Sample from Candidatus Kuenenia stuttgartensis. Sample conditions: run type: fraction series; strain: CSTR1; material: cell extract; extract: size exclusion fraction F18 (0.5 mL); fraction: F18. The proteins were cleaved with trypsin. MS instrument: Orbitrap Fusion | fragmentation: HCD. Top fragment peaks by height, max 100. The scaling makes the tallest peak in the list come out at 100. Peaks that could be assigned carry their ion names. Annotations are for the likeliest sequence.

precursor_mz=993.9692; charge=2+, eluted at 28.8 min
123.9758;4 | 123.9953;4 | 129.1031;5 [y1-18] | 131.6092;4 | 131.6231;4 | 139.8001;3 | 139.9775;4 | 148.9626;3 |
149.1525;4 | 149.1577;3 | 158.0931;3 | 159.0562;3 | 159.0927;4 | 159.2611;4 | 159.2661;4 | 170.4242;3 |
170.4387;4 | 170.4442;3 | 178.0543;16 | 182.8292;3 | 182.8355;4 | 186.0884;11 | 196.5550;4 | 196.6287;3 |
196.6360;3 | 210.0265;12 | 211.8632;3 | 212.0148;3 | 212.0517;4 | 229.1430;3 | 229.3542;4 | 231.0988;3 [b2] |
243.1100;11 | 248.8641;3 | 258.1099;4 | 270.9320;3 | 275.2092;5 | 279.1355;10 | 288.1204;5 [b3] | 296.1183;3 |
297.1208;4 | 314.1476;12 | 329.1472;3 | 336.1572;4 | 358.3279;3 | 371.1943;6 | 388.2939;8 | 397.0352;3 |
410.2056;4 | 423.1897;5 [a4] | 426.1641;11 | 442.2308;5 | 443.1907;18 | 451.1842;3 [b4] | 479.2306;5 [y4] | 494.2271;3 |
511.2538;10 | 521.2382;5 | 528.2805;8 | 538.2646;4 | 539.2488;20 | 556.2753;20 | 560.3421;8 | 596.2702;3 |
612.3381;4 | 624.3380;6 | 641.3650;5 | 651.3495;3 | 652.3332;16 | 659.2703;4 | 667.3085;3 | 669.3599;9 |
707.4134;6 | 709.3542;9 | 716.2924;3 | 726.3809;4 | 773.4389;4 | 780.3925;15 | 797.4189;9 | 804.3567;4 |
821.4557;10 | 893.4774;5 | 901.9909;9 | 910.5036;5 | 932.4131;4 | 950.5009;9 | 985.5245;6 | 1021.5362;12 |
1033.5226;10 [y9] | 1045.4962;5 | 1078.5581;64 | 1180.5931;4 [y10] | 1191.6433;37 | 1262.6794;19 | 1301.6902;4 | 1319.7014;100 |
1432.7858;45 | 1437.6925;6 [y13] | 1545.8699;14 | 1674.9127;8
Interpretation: TEGYVGAEFPQMVVSMNK 0.90
Modified residues: none | Theoretical neutral mass: 1985.9227 Da | Error: +0.6 ppm | Cleavages seen: 7 of 17 | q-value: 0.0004
Likely interfering peptide: NAGAELLGALGAENFGDIKK (2+, m/z 994.53): b2 186.0884, b3 243.1100, y2 275.2092, b4 314.1476, y3 388.2939, b5 443.1907, b6 556.2753, y5 560.3421, b7 669.3599, y6 707.4134, b8 726.3809, b9 797.4189, y7 821.4557, b10 910.5036, y8 950.5009, y9 1021.5362, y10 1078.5581, y11 1191.6433, y12 1262.6794, y13 1319.7014, y14 1432.7858, y15 1545.8699, y16 1674.9127